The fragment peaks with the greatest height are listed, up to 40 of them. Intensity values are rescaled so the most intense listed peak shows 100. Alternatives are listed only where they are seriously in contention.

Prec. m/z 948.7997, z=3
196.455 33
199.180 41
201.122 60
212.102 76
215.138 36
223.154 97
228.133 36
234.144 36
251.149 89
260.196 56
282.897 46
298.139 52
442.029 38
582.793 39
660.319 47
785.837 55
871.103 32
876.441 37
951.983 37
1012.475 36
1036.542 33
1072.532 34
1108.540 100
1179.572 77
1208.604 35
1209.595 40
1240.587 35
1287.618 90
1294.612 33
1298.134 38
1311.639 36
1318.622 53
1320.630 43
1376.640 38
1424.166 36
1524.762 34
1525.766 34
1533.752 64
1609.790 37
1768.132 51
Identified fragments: y12 1108.540 | y13 1179.572 | y17 1533.752 | b2 251.149 | b10^2+ 582.793 | b11 1311.639 | y15-17 1318.622 | b11-17 1294.612 | b26-18^2+ 1298.134 | a2 223.154 | int(GVA) 228.133
Best hit: HIIFTAETHNFPTGVAPFSGATTGTGGR
Probability correct: 0.60
Competing matches: something else (0.40)
Precursor neutral mass: 2843.377 Da

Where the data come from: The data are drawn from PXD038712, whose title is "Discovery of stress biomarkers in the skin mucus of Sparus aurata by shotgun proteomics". The sample analysed here came from Sparus aurata. Sample details: material: skin mucus; treatment: repeated net-handling. Protease: trypsin. Mass spectrometer used: Q Exactive.